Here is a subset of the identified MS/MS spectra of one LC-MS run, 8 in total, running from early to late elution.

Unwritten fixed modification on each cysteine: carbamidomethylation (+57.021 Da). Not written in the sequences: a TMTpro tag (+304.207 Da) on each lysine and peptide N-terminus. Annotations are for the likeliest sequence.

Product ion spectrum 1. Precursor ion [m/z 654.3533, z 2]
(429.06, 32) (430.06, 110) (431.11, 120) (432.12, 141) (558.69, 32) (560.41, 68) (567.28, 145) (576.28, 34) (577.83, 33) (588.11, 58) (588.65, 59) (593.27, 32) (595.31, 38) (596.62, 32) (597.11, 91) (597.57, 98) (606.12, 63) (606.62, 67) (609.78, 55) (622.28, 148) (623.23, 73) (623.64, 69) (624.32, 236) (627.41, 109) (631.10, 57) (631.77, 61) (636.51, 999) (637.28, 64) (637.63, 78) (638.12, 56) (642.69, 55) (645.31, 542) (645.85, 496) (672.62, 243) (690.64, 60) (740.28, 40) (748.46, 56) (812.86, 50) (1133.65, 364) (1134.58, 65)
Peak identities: 432.12 (y4); 560.41 (y5); 567.28 (b8++); 645.31 (parent-H2O++); 748.46 (b4); 1133.65 (b8); 1134.58 (b8 isotope)
Sequence: RSAEQAADR
Confidence: 85%
Other candidates: anything else (confidence 15%)
Bonds covered: 3 of 8

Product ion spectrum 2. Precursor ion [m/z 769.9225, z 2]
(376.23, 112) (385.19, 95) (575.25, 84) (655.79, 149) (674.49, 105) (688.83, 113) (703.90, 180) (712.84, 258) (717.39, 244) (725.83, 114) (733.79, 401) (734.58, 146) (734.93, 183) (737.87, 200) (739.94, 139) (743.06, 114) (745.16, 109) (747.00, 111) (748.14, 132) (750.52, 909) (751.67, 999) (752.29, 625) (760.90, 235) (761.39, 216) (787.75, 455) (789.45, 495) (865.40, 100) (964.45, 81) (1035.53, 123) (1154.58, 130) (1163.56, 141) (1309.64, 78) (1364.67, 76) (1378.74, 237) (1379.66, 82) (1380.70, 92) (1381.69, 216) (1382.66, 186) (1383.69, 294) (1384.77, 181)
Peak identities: 376.23 (b1); 385.19 (y3); 575.25 (b3); 674.49 (b4); 750.52 (y7); 760.90 (parent-H2O++); 789.45 (b5); 865.40 (y8); 964.45 (y9); 1035.53 (y10); 1154.58 (b9); 1163.56 (y11); 1364.67 (b11)
Sequence: AQAVDGNGHPLR
Confidence: 99%
Bonds covered: 7 of 11

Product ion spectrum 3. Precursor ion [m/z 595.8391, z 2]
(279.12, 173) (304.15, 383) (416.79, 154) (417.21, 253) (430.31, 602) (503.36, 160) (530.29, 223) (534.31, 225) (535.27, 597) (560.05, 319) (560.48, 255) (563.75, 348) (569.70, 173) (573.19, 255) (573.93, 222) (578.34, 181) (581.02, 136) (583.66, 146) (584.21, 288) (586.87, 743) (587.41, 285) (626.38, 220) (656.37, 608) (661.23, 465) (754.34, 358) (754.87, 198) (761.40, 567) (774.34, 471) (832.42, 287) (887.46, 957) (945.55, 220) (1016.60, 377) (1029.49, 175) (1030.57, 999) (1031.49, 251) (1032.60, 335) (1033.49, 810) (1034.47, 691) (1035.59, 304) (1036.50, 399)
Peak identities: 430.31 (y4); 535.27 (b2); 586.87 (parent-H2O++); 656.37 (y6); 761.40 (b4); 832.42 (b5); 945.55 (b6); 1016.60 (b7)
Sequence: TEPEAIAR
Confidence: 99%
Bonds covered: 5 of 7

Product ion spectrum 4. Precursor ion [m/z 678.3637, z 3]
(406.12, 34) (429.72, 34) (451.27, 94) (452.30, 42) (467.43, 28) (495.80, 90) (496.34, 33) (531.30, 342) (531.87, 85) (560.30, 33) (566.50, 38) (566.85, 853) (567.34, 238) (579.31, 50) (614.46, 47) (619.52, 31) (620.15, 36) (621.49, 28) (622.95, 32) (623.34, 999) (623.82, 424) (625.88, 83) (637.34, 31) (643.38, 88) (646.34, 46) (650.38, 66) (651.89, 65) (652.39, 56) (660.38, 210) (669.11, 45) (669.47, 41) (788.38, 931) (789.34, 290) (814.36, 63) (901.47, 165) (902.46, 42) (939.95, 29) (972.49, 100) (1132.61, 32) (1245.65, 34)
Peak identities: 406.12 (y3); 451.27 (y8++); 495.80 (b9++); 531.30 (b10++); 560.30 (b3); 566.85 (b11++); 579.31 (y12++); 620.15 (y5); 623.34 (b12++); 788.38 (y7); 789.34 (y7 isotope); 814.36 (b16++); 901.47 (y8); 902.46 (y8 isotope); 972.49 (y9); 1132.61 (b11); 1245.65 (b12)
Sequence: AIAGSTAGGAALPADVCAR
Confidence: 90%
Bonds covered: 8 of 18

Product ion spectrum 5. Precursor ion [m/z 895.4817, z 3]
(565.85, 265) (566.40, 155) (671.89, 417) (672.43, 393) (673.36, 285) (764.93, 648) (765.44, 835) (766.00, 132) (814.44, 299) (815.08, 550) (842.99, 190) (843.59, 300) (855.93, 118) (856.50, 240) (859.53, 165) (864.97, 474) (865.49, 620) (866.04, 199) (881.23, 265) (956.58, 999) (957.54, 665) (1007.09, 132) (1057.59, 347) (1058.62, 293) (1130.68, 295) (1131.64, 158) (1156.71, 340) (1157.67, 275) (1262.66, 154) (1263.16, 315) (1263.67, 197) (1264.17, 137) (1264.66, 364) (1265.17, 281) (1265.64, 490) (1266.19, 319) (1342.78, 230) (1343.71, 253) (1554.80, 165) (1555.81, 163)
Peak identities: 565.85 (b7++); 671.89 (y14++ or b9++); 764.93 (b11++); 814.44 (b12++); 855.93 (b13-H2O++); 859.53 (y9); 864.97 (b13++); 956.58 (y10); 957.54 (y10 isotope); 1057.59 (y11); 1058.62 (y11 isotope); 1130.68 (b7); 1131.64 (b7 isotope); 1156.71 (y12); 1157.67 (y12 isotope); 1342.78 (b9 or y14); 1554.80 (y16); 1555.81 (y16 isotope)
Sequence: ARPLPYQPDADVTPGEGGALTVR
Confidence: 90%
Bonds covered: 5 of 22

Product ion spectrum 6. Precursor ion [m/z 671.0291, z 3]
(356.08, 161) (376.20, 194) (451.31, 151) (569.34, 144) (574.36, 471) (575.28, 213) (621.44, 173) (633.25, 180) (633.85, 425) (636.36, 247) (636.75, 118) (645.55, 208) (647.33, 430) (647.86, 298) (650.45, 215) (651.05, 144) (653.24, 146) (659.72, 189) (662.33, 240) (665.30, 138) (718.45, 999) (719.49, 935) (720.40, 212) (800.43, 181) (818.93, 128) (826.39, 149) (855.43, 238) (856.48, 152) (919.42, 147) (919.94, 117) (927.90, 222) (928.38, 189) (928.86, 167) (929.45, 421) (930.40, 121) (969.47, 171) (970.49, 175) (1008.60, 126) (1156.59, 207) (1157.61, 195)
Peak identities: 376.20 (b1); 574.36 (b3); 575.28 (b3 isotope); 621.44 (y4); 647.33 (b9++); 665.30 (parent-H2O+++); 718.45 (y5); 800.43 (b5); 826.39 (b12++); 855.43 (y6); 856.48 (y6 isotope); 919.42 (b13++); 929.45 (b6); 930.40 (b6 isotope); 969.47 (y7); 1156.59 (b8)
Sequence: APTPEELNHPFLWR
Confidence: 99%
Bonds covered: 10 of 13

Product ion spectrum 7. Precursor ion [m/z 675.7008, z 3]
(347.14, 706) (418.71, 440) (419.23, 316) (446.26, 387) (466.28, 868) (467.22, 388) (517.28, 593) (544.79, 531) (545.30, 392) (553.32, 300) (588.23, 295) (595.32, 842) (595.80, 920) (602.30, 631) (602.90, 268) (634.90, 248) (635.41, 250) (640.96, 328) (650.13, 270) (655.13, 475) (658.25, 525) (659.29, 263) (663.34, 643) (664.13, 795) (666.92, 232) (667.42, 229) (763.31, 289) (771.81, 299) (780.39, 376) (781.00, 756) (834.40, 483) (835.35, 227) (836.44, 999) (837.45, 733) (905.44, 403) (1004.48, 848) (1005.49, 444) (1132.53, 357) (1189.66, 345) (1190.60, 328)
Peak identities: 466.28 (y4); 544.79 (b8++); 553.32 (y5); 595.80 (b9++); 634.90 (b10-H2O++); 635.41 (a3); 663.34 (b3); 771.81 (b12-H2O++ or b12-NH3++); 780.39 (b12++); 836.44 (y7); 1189.66 (b9)
Sequence: TWAPLSGATPWSPPPR
Confidence: 90%
Bonds covered: 5 of 15

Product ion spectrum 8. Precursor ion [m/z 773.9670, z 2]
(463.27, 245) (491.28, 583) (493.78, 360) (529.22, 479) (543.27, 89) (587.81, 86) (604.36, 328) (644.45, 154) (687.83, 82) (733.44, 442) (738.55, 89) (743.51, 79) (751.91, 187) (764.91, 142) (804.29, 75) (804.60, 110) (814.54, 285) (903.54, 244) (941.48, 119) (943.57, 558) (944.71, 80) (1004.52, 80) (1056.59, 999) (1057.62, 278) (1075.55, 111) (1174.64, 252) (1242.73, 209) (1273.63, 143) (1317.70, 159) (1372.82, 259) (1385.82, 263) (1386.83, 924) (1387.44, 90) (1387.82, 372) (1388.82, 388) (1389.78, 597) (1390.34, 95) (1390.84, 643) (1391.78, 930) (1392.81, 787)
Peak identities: 463.27 (a1); 491.28 (b1); 529.22 (y10++); 543.27 (y5); 604.36 (b2); 644.45 (y6); 733.44 (b3); 743.51 (y7); 764.91 (parent-H2O++); 804.60 (b4); 814.54 (y8); 903.54 (b5); 943.57 (y9); 944.71 (y9 isotope); 1004.52 (b6); 1056.59 (y10); 1075.55 (b7); 1174.64 (b8); 1273.63 (b9); 1372.82 (b10)
Sequence: WIEAVTAVVVR
Confidence: 99%
Bonds covered: 10 of 10

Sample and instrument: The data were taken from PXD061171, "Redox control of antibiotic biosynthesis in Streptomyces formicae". Organism of origin: Streptomyces formicae. The sample: material: whole-cell biomass; medium: SFM agar; time: 5 days growth. Proteolysis: trypsin. The measurements used Orbitrap Eclipse as the mass spectrometer and CID for fragmentation. Low-resolution MS/MS; allow 0.5 m/z on fragment masses.